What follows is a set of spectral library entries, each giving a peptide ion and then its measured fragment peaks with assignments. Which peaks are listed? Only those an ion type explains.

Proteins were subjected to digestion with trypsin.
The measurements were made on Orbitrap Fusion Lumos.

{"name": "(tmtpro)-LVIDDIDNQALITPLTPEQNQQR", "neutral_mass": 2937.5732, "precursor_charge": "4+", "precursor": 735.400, "mz_array": [312.190, 418.298, 450.218, 517.365, 548.778, 630.448, 673.336, 745.477, 802.373, 860.498, 899.427, 973.590, 1000.468, 1096.542, 1210.610], "intensity_array": [20, 28, 60, 69, 16, 29, 32, 13, 26, 76, 100, 22, 13, 12, 32], "ann": ["int(ITP)", "b1", "y7++", "b2", "y9-NH3++", "b3", "y5", "b4", "y6", "b5", "y7", "b6", "y8", "y9-NH3", "y10"]}
Reliability: near certain, 99%